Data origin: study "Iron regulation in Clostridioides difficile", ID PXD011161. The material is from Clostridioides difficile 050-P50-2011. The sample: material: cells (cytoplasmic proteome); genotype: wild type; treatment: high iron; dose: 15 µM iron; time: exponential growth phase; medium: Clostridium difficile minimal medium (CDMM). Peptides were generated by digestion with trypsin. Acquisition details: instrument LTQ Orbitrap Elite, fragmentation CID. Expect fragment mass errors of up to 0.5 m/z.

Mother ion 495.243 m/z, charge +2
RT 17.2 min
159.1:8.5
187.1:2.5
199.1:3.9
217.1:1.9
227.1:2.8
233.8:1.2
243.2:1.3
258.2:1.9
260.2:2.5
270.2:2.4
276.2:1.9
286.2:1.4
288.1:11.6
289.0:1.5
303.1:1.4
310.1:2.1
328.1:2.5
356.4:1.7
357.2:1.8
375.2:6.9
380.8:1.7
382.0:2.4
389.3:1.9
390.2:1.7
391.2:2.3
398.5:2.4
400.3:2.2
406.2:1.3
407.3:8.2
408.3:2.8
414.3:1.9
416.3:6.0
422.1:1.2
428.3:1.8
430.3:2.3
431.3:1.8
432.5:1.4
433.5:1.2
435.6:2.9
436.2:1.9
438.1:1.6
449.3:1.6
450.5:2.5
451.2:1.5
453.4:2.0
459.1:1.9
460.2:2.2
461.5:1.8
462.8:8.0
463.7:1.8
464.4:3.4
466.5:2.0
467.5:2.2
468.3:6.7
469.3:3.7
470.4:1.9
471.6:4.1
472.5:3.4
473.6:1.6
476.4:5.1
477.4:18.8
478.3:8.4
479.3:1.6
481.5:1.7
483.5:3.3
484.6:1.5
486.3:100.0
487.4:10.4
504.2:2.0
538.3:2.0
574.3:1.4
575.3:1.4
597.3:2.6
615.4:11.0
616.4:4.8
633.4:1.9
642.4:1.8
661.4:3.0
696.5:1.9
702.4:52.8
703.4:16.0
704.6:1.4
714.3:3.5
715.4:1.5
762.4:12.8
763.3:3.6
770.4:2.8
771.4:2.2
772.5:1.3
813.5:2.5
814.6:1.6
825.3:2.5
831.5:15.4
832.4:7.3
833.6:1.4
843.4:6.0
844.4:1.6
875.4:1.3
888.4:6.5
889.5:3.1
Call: TGESEPIEK
Confidence in the match: 0.99
Modifications: none
Monoisotopic mass: 988.4713 Da
Bond coverage: 7 of 8
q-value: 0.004
Cleavage: one end was not made by the enzyme
Order taken from the database: P6-I7
Identified fragments: b2 (159.1) | a3 (260.2) | b3-H2O (270.2) | b3 (288.1) | b4 (375.2) | y7-H2O²⁺ (407.3) | y4-H2O (468.3) | b5 (504.2) | y5-H2O (597.3) | y5 (615.4) | y5 iso1 (616.4) | y6 (702.4) | y6 iso1 (703.4) | b7 (714.3) | b7 iso1 (715.4) | y7-H2O (813.5) | y7-H2O iso1 (814.6) | b8-H2O (825.3) | y7 (831.5) | y7 iso1 (832.4) | b8 (843.4) | b8 iso1 (844.4) | y8 (888.4) | y8 iso1 (889.5)